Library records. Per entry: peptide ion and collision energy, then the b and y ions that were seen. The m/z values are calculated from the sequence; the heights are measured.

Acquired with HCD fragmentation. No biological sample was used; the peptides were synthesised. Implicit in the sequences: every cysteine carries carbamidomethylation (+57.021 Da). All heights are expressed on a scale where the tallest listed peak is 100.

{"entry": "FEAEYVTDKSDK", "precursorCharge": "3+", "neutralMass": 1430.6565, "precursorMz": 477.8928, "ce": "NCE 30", "mz": [147.113, 262.140, 277.118, 347.174, 348.155, 349.172, 396.709, 477.198, 477.267, 478.240, 542.761, 578.280, 592.294, 640.261, 642.801, 693.341, 792.410, 955.473, 1084.516], "height": [15, 4, 45, 10, 7, 16, 7, 6, 20, 43, 13, 51, 19, 2, 17, 100, 48, 49, 7], "assignment": ["y1", "y2", "b2", "y6^2+", "b3", "y3", "y7^2+", "b4", "y4", "y8^2+", "y9^2+", "y10^2+", "y5", "b5", "y11^2+", "y6", "y7", "y8", "y9"]}

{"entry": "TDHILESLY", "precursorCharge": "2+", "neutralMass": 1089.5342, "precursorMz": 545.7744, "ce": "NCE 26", "mz": [182.081, 217.082, 295.165, 354.141, 398.695, 455.237, 467.225, 580.309, 709.352, 796.384, 909.468], "height": [100, 1, 19, 4, 6, 4, 12, 12, 26, 46, 26], "assignment": ["y1", "b2", "y2", "b3", "b7^2+", "b8^2+", "b4", "b5", "b6", "b7", "b8"]}

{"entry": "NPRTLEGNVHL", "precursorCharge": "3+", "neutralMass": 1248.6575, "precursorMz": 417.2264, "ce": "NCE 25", "mz": [132.102, 235.130, 241.640, 269.161, 291.672, 334.672, 356.193, 368.229, 469.252, 482.272, 519.788, 539.294, 568.315, 582.336, 668.336, 711.378, 768.400, 882.468, 981.511], "height": [9, 9, 2, 51, 4, 3, 8, 11, 25, 12, 15, 100, 100, 19, 61, 4, 4, 4, 2], "assignment": ["y1", "b4^2+", "y4^2+", "y2", "b5^2+", "y6^2+", "b6^2+", "y3", "b4", "y4", "y9^2+", "y5", "y10^2+", "b5", "y6", "b6", "b7", "y8", "b9"]}

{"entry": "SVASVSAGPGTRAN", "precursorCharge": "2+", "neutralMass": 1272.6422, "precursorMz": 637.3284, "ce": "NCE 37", "mz": [133.061, 187.108, 258.145, 336.675, 345.177, 360.199, 444.245, 461.247, 518.268, 615.321, 672.342, 743.379, 830.411, 929.480, 1016.512, 1087.549], "height": [2, 76, 27, 3, 17, 4, 1, 3, 3, 38, 66, 34, 100, 20, 22, 22], "assignment": ["y1", "b2", "b3", "y7^2+", "b4", "y3", "b5", "y4", "y5", "y6", "y7", "y8", "y9", "y10", "y11", "y12"]}

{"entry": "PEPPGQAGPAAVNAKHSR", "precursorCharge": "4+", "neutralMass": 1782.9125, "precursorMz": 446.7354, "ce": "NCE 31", "mz": [175.119, 200.109, 227.103, 262.151, 324.155, 350.865, 356.696, 369.872, 399.210, 406.230, 421.208, 441.749, 477.267, 478.230, 487.595, 519.946, 525.794, 527.305, 537.274, 554.305, 589.823, 598.342, 606.288, 677.325, 712.385, 734.347, 811.453, 882.490, 953.528], "height": [18, 3, 18, 13, 18, 53, 8, 4, 26, 13, 5, 41, 61, 36, 2, 5, 100, 14, 3, 59, 32, 18, 61, 5, 41, 7, 22, 20, 12], "assignment": ["y1", "y3^2+", "b2", "y2", "b3", "y10^3+", "y6^2+", "y11^3+", "y3", "y7^2+", "b4", "y8^2+", "y9^2+", "b5", "y15^3+", "y16^3+", "y10^2+", "y4", "b17^3+", "y11^2+", "y12^2+", "y5", "b6", "b7", "y6", "b8", "y7", "y8", "y9"]}

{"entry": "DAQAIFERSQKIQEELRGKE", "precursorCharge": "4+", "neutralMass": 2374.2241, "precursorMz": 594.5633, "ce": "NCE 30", "mz": [148.060, 187.071, 301.685, 315.130, 386.167, 499.251, 534.297, 551.299, 577.311, 602.362, 615.346, 626.334, 664.029, 681.692, 687.708, 722.891, 730.394, 731.405, 743.398, 754.073, 758.399, 860.447, 865.463, 938.997, 988.506, 995.539], "height": [12, 19, 4, 10, 11, 2, 3, 5, 6, 2, 5, 41, 43, 6, 100, 2, 51, 8, 3, 3, 2, 4, 2, 3, 5, 2], "assignment": ["y1", "b2", "y5^2+", "b3", "b4", "b5", "y13^3+", "y9^2+", "y14^3+", "y5", "y10^2+", "y15^3+", "y16^3+", "b17^3+", "y17^3+", "y12^2+", "y18^3+", "y6", "b19^3+", "y19^3+", "b13^2+", "y7", "y14^2+", "y15^2+", "y8", "y16^2+"]}

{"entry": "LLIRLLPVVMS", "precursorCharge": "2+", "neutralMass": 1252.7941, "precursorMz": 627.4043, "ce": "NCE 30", "mz": [106.050, 227.175, 237.090, 336.159, 361.768, 410.294, 459.829, 496.361, 509.363, 532.280, 609.445, 722.529, 918.650, 1017.718, 1027.633, 1148.759], "height": [1, 2, 42, 5, 5, 28, 8, 2, 5, 9, 3, 33, 71, 100, 1, 1], "assignment": ["y1", "b2", "y2", "y3", "b6^2+", "b7^2+", "b8^2+", "b4", "b9^2+", "y5", "b5", "b6", "b8", "b9", "y9", "b10"]}

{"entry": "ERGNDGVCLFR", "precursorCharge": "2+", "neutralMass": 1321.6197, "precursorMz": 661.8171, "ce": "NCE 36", "mz": [175.119, 286.151, 322.187, 343.172, 364.670, 435.271, 457.215, 572.242, 595.302, 597.296, 629.264, 694.370, 728.332, 751.392, 866.419, 888.363, 980.462, 1001.447, 1037.483, 1148.515], "height": [56, 13, 15, 1, 1, 11, 4, 75, 29, 46, 13, 7, 26, 100, 15, 20, 8, 15, 45, 8], "assignment": ["y1", "b2", "y2", "b3", "b7^2+", "y3", "b4", "b5", "y4", "y10^2+", "b6", "y5", "b7", "y6", "y7", "b8", "y8", "b9", "y9", "b10"]}

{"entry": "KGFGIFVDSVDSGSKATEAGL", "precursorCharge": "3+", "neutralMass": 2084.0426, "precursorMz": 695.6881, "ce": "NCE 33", "mz": [132.102, 186.124, 189.123, 260.160, 333.192, 390.214, 432.734, 476.250, 503.298, 650.366, 689.383, 749.434, 798.407, 833.436, 848.931, 864.461, 913.452, 920.468, 951.493, 977.481, 1035.495, 1050.562, 1165.589, 1252.621, 1309.642, 1396.674], "height": [81, 3, 100, 16, 7, 7, 2, 5, 48, 48, 6, 36, 7, 20, 4, 43, 9, 16, 39, 3, 28, 15, 17, 4, 4, 6], "assignment": ["y1", "b2", "y2", "y3", "b3", "b4", "b8^2+", "b9^2+", "b5", "b6", "y7", "b7", "b16^2+", "y9", "b17^2+", "b8", "b18^2+", "y10", "b9", "b20^2+", "y11", "b10", "b11", "b12", "b13", "b14"]}

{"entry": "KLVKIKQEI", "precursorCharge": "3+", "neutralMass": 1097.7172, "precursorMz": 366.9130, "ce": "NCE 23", "mz": [132.102, 242.186, 291.721, 315.695, 341.255, 355.768, 379.742, 389.203, 419.797, 429.276, 469.350, 484.319, 485.818, 517.298, 582.434, 630.382, 758.477, 857.545], "height": [52, 6, 3, 6, 14, 4, 11, 3, 17, 29, 11, 100, 80, 25, 5, 17, 13, 5], "assignment": ["y1", "b2", "b5^2+", "y5^2+", "b3", "b6^2+", "y6^2+", "y3", "b7^2+", "y7^2+", "b4", "b8^2+", "y8^2+", "y4", "b5", "y5", "y6", "y7"]}

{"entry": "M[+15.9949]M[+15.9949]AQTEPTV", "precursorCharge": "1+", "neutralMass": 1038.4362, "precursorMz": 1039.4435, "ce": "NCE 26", "mz": [219.134, 295.078, 316.187, 366.115, 445.229, 494.174, 546.277, 595.221, 674.336, 724.264, 745.373, 821.317, 922.365], "height": [1, 23, 18, 22, 4, 52, 2, 25, 6, 100, 7, 2, 6], "assignment": ["y2", "b2", "y3", "b3", "y4", "b4", "y5", "b5", "y6", "b6", "y7", "b7", "b8"]}

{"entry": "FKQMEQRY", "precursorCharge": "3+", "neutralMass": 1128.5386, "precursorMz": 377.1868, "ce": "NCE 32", "mz": [182.081, 268.138, 276.171, 338.182, 404.229, 466.241, 491.742, 535.270, 595.283, 726.324, 854.383], "height": [16, 17, 30, 31, 48, 100, 12, 5, 55, 34, 28], "assignment": ["y1", "b4^2+", "b2", "y2", "b3", "y3", "y7^2+", "b4", "y4", "y5", "y6"]}